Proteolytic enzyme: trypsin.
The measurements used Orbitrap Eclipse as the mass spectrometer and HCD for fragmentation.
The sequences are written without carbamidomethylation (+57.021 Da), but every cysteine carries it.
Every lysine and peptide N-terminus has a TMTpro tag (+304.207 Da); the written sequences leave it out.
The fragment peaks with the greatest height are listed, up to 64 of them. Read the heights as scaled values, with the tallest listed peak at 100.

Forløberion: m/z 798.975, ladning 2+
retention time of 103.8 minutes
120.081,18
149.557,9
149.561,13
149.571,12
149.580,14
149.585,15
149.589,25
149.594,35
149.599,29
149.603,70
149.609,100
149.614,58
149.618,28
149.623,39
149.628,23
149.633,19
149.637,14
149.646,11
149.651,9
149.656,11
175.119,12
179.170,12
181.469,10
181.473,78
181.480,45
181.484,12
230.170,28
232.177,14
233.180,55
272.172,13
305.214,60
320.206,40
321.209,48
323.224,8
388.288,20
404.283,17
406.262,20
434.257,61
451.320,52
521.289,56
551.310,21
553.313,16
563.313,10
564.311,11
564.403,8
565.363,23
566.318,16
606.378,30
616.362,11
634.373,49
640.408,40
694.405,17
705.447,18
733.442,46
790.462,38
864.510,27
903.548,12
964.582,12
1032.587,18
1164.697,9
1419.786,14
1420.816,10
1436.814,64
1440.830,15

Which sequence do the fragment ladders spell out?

The neutral mass is 1595.935 Da for the 2+ precursor at m/z 798.975.

y series (read from the C-terminus; start 19.018, water plus a proton):
y1 451.320: +432.302 = K(+304.21)
y2 565.363: +114.043 = N
y3 694.405: +129.042 = E
y5 864.510: +170.105 = a gap, perhaps A + V, or G + L/I
From the last y ion to the intact peptide (MH+): 732.43 = an unresolved gap

b ladder as read from the N-terminus, with a proton (1.007) as the base:
b1 434.257: +433.250 = E with the terminal +304.21
b2 521.289: +87.032 = S
b3 634.373: +113.084 = L/I
b4 733.442: +99.069 = V
b5 790.462: +57.020 = G
b6 903.548: +113.086 = L/I
b7 1032.587: +129.039 = E
MH+ less water exceeds the last b ion by 546.35, corresponding to a gap, perhaps K(+304.21) + N

Record: peptide ESLVGLENK, matched; mass 1595.938 Da, calculated. These steps cannot tell L from I.

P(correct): 99%
Marked peaks: 451.320 y(1), 565.363 y(2), 694.405 y(3), 864.510 y(5), 434.257 b(1), 521.289 b(2), 634.373 b(3), 733.442 b(4), 790.462 b(5), 903.548 b(6), 1032.587 b(7), 616.362 b(3)-H2O, 406.262 a(1), 606.378 a(3), 705.447 a(4), 305.214 intact tag